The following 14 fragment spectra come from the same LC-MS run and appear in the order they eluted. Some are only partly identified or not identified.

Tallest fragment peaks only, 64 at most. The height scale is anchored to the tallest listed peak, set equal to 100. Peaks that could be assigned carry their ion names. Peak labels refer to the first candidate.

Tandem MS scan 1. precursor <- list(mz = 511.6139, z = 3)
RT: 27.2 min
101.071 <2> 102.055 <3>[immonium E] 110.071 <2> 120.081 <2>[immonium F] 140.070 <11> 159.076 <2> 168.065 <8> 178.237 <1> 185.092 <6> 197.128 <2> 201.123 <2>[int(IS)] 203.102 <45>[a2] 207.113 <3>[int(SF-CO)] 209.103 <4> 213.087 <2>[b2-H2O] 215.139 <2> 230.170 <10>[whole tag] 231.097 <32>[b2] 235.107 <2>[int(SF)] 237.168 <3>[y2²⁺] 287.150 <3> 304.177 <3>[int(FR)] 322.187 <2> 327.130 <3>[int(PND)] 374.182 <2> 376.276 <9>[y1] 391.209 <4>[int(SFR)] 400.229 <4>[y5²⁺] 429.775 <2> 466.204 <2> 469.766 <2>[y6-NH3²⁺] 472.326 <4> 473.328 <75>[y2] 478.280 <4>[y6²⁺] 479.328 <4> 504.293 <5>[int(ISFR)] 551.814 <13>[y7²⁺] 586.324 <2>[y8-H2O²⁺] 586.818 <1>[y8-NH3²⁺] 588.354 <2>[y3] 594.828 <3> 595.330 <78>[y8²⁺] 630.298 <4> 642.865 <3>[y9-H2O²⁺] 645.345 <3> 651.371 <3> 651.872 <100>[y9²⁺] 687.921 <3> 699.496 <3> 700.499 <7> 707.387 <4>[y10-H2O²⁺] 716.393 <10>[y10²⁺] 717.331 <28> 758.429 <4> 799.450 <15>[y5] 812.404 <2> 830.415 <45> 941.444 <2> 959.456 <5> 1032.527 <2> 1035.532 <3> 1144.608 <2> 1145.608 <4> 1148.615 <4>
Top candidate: TEISFRPNDPK(+229.16) (99%)
Organism: Felis catus
Neutral mass: 1531.820 Da

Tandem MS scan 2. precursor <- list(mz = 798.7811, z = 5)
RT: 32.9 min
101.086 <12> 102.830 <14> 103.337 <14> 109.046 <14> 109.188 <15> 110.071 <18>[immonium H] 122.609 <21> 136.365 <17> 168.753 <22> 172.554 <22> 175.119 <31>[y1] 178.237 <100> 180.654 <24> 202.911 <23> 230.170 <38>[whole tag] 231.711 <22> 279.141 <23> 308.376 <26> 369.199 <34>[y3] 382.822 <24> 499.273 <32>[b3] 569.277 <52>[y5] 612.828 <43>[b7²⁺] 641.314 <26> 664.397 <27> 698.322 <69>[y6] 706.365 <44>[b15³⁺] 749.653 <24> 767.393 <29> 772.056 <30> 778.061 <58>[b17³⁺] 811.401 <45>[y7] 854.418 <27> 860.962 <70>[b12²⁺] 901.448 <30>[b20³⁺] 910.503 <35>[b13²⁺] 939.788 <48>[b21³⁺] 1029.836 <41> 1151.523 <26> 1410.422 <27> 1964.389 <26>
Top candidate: (+229.16)-GPDAHC(+57.02)K(+229.16)PLASQVC(+57.02)HTNPC(+57.02)LN(+0.98)GGSC(+57.02)LEAEGHR at M+1 (60%); alternatively (+229.16)-GPDAHC(+57.02)K(+229.16)PLASQVC(+57.02)HTNPC(+57.02)LNGGSC(+57.02)LEAEGHR at M+2 (15%); alternatively (+229.16)-GPDAHC(+57.02)K(+229.16)PLASQVC(+57.02)HTN(+0.98)PC(+57.02)LNGGSC(+57.02)LEAEGHR at M+1 (15%)
The extra dalton could be deamidation or an isotope peak.
Organism: Felis catus
Neutral mass: 3988.869 Da (M+1 peak)

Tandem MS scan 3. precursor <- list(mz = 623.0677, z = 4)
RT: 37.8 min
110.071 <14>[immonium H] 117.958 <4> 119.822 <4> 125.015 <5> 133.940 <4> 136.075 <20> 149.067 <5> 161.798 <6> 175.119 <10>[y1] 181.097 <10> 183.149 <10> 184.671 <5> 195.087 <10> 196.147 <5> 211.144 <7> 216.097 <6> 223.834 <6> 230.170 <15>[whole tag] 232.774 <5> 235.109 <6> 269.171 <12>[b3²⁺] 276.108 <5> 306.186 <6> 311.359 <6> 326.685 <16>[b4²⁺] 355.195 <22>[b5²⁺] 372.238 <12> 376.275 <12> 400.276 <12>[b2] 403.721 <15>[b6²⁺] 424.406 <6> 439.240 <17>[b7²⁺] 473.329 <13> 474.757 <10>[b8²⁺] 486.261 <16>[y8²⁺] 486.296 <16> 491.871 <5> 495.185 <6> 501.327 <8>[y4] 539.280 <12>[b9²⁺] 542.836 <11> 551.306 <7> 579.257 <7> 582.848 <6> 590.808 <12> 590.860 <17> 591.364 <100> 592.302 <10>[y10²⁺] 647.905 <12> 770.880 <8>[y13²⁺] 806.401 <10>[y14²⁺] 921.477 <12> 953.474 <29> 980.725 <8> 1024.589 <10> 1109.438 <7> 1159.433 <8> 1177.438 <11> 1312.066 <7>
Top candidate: (+229.16)-VAHDGPAAEVEPDHAFDGLRR at M+1 (99%)
Organism: Felis catus
Neutral mass: 2488.242 Da (M+1 peak)

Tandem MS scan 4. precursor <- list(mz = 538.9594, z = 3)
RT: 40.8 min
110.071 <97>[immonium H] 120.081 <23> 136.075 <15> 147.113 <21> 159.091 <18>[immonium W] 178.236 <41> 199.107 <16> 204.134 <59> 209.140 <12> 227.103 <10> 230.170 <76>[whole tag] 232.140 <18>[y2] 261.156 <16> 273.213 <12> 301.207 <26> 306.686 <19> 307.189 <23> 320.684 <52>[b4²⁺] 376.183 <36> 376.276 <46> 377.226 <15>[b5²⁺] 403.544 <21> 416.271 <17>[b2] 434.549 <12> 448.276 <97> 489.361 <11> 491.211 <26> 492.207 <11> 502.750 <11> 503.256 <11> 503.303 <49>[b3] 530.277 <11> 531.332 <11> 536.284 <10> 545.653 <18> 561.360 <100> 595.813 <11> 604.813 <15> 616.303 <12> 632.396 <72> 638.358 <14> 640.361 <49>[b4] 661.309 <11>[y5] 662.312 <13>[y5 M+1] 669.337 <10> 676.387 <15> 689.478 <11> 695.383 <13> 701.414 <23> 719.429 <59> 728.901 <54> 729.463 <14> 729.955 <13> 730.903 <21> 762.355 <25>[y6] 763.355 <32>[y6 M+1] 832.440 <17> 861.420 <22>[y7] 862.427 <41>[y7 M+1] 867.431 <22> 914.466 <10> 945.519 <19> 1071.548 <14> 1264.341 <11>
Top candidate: (+229.16)-SVSHLVTWQDGR at M+1 (99%)
Organism: Felis catus
Neutral mass: 1613.856 Da (M+1 peak)

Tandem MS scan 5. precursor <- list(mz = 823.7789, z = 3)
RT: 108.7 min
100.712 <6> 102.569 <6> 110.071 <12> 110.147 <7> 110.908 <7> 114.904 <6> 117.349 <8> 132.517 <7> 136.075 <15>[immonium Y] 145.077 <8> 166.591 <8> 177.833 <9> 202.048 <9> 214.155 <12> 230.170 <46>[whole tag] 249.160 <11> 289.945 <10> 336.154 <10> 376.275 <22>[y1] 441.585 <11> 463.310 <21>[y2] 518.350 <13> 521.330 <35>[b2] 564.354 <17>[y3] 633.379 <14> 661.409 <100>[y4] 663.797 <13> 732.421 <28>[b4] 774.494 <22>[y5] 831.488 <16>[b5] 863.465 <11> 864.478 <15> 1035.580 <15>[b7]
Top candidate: K(+229.16)YPNVFGIGDC(+57.02)TNLPTSK(+229.16) (98%)
Organism: Felis catus
Neutral mass: 2468.315 Da

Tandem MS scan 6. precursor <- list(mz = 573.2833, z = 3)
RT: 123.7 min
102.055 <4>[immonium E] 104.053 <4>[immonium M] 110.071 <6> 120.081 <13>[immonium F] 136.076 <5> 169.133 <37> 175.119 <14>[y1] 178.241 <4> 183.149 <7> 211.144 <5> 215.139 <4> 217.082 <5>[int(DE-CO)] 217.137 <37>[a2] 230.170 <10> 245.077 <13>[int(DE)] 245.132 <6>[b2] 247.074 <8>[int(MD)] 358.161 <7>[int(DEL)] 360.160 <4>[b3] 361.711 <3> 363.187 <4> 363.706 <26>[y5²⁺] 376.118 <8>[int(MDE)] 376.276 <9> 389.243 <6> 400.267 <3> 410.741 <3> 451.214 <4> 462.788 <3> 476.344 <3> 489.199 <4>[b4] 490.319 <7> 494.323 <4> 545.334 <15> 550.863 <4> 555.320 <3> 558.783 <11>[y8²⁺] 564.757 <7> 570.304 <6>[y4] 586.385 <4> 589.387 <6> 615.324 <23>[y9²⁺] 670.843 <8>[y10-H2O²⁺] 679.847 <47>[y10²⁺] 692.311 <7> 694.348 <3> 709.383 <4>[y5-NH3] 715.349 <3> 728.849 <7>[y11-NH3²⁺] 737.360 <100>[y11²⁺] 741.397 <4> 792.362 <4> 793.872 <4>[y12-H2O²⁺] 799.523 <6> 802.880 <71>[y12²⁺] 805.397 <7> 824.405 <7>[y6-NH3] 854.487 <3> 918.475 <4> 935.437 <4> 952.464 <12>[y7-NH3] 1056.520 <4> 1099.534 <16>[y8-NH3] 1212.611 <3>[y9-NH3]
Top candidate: IMDELFQDRFFTR (99%)
Organism: Felis catus
Neutral mass: 1716.828 Da

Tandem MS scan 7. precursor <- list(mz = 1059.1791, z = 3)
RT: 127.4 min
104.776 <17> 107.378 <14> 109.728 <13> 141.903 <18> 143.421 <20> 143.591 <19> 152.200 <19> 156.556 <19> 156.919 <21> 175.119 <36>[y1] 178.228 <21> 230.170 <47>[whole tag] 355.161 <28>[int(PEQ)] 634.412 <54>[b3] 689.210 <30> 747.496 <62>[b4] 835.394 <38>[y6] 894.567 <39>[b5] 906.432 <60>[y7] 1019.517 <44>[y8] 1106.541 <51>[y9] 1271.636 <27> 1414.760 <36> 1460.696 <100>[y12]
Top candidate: K(+229.16)YLLFC(+57.02)MENSAEPEQSLAC(+57.02)QC(+57.02)LVR (70%); alternatively (+229.16)-KYLLFC(+57.02)MENSAEPEQSLAC(+57.02)QC(+57.02)LVR (15%)
Localization is not certain.
Organism: Bos taurus
Neutral mass: 3174.515 Da

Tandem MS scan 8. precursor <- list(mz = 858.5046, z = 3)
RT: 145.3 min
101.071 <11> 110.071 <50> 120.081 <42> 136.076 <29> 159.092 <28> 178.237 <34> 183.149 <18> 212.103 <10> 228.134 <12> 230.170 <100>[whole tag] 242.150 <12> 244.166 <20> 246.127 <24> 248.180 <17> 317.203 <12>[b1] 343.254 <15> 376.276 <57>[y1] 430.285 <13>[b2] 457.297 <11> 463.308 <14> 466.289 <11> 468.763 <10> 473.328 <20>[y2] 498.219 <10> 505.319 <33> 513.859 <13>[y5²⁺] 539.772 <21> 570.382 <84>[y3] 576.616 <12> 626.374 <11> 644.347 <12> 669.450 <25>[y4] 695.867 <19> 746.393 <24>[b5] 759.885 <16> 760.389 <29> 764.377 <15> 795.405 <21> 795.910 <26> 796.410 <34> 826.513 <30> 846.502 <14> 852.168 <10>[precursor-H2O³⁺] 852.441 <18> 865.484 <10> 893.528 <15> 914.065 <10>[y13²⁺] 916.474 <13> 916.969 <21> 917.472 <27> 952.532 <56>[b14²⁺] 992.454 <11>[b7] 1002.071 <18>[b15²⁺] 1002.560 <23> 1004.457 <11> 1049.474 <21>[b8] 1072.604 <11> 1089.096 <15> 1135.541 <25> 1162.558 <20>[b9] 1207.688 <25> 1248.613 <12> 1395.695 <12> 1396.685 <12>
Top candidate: (+229.16)-SLNSDMDGILASLK(+229.16)VPPK(+229.16) at M+1 (99%)
Organism: Felis catus
Neutral mass: 2572.492 Da (M+1 peak)

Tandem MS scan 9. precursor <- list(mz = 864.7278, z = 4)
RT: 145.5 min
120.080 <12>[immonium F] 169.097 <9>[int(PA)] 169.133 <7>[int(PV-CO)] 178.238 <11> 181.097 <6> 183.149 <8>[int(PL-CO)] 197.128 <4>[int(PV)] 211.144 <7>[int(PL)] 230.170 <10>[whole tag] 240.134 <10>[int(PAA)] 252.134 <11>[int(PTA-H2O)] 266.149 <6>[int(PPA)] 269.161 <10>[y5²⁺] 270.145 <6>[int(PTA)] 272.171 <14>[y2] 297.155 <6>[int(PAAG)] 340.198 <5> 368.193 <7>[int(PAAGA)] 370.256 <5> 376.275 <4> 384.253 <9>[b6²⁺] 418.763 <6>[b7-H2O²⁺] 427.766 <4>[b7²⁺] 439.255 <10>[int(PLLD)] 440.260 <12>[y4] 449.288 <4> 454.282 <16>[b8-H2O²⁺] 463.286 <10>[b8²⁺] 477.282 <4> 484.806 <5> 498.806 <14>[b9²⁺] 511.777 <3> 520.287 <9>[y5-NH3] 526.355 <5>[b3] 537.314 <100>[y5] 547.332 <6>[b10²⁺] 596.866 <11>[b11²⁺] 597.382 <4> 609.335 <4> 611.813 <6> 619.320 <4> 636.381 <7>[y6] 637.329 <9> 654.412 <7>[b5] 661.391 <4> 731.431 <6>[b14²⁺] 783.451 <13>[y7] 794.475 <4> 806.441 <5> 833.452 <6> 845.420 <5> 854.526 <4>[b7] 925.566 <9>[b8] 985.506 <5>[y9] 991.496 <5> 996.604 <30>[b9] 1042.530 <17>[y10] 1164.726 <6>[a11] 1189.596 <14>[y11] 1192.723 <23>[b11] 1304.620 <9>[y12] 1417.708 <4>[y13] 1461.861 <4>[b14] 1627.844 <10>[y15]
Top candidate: K(+229.16)PAAGLSAAPVPTAPAAGAPLLDFGSDFVPPAPR (95%); alternatively (+229.16)-KPAAGLSAAPVPTAPAAGAPLLDFGSDFVPPAPR (5%)
Localization is not certain.
Organism: Felis catus
Neutral mass: 3454.882 Da

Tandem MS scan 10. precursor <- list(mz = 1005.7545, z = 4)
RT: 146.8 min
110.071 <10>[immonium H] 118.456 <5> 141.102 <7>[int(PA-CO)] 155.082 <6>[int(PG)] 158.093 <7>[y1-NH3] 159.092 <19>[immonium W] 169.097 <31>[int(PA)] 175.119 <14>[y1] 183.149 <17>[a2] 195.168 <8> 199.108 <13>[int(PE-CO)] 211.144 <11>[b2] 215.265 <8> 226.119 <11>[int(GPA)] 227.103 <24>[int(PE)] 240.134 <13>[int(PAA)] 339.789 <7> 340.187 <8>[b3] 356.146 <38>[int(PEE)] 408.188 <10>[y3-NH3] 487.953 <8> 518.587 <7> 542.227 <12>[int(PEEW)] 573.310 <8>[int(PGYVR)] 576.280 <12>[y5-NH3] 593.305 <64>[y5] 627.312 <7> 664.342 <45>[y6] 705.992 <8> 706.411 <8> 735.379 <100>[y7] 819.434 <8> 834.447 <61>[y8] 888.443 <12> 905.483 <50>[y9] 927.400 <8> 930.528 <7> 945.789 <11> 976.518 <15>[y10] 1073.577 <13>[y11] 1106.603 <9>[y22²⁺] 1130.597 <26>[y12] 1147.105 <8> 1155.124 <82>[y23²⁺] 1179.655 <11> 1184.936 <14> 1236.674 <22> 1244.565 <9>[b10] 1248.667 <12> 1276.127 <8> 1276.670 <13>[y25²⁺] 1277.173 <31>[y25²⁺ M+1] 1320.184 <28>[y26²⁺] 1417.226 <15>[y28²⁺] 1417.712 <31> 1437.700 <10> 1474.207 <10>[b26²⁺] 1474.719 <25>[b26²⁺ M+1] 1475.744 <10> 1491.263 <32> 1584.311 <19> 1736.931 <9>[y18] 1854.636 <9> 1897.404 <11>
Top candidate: LPEEWAQWFGHSGWPGYVRPLPAVEGPAAVAAPAYSR (99%)
Neutral mass: 4018.989 Da

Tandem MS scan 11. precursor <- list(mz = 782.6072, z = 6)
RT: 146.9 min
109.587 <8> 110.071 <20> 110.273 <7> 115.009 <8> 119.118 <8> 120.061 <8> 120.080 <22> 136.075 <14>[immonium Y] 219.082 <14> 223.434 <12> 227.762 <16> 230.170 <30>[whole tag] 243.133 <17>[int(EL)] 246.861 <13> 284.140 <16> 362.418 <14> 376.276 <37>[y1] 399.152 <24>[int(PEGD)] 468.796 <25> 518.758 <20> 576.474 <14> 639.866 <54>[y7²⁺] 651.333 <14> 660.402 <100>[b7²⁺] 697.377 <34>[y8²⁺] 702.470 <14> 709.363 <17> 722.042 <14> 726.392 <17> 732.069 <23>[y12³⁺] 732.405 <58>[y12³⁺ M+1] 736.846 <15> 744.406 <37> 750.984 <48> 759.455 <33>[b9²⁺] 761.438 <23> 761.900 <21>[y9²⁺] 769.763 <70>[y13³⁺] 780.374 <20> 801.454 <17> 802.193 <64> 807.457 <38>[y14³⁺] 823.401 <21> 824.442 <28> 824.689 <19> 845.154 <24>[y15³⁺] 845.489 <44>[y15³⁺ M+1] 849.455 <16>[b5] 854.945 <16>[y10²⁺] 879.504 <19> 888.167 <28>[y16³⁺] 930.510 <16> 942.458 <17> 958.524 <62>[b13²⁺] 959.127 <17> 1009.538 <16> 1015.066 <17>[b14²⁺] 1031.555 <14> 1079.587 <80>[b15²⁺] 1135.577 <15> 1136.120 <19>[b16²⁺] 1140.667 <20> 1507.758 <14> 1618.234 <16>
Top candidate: (+229.16)-VYVEELK(+229.16)PTPEGDLEILLQK(+229.16)WEN(+0.98)GEC(+57.02)AQK(+229.16)K(+229.16) (85%)
Organism: Bos taurus
Neutral mass: 4689.600 Da

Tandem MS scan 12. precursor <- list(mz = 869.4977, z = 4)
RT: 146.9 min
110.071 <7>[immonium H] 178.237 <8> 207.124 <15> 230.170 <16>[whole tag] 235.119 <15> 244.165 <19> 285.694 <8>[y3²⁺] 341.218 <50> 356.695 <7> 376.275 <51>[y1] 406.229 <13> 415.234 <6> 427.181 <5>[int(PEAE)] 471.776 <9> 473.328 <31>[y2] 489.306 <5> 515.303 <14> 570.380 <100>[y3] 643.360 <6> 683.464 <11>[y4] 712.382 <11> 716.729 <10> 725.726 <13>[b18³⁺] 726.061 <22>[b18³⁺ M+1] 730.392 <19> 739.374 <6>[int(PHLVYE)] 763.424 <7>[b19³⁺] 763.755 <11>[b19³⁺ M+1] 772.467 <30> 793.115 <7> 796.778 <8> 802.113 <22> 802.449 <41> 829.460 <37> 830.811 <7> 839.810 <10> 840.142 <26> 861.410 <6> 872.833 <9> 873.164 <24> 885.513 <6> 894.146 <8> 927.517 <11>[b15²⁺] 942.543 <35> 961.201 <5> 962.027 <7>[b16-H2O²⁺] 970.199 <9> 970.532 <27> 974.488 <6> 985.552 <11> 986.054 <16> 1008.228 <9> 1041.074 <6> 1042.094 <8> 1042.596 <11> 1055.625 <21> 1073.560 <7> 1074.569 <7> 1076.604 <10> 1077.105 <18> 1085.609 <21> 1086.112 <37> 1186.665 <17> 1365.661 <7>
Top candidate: AVDQSVLLMK(+229.16)PEAELSPHLVYELLPPK(+229.16) (90%)
Organism: Felis catus
Neutral mass: 3473.962 Da

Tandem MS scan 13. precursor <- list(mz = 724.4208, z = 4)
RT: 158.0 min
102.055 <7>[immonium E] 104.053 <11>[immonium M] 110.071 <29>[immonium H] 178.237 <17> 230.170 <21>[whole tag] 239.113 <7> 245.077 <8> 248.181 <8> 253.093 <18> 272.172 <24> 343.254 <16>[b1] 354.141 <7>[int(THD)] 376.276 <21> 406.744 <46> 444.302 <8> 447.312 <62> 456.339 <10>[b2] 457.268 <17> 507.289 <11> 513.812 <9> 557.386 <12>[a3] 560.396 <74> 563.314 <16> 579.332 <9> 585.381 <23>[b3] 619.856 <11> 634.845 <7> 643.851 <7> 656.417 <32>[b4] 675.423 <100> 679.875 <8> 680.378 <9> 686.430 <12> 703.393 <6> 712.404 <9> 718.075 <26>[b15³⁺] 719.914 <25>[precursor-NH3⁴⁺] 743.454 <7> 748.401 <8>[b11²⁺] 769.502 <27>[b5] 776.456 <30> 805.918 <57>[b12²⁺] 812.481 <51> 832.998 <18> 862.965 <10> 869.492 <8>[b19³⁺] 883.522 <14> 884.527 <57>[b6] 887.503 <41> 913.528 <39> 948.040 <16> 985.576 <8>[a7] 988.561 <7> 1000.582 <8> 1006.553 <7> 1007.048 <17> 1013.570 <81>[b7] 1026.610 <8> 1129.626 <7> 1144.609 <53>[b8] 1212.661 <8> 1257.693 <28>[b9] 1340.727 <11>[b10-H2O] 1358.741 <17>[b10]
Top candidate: (+229.16)-LLEALDEMLTHDIAK(+229.16)LMPLLR at M+1 (99%)
Organism: Felis catus
Neutral mass: 2893.654 Da (M+1 peak)

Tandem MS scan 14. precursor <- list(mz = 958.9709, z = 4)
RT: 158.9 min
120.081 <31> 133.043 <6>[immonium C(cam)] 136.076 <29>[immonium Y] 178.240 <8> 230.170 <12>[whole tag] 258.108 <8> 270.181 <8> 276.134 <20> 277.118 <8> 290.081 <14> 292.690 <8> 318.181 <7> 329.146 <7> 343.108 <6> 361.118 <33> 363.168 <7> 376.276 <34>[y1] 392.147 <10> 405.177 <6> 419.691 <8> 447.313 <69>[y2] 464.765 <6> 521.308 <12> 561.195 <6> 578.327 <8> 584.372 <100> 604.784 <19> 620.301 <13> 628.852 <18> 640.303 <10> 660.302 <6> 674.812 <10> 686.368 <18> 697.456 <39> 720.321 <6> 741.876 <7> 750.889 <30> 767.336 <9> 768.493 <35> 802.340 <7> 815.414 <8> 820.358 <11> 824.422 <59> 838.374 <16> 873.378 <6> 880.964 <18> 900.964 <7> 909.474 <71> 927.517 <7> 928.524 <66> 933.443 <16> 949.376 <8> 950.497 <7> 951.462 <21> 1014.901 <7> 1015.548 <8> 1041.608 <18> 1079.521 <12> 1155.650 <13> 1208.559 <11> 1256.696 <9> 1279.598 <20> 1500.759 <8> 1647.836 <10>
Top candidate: (+229.16)-HC(+57.02)TQK(+229.16)YLC(+57.02)NAAEGHRM(+15.99)LAMSYTC(+57.02)QAK(+229.16) (25%); alternatively (+229.16)-NGIIRDAGSSNDAFEPDEDVEDPEDLDIPTK(+229.16) at M+1 (10%)
Different peptides fit this precursor.
Neutral mass: 3831.854 Da

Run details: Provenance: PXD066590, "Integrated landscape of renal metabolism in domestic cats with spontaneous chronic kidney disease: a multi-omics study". The analysed material came from Felis catus. Experimental condition: material: kidney medulla. Protease: trypsin. Note that the instrument was Orbitrap Fusion Lumos.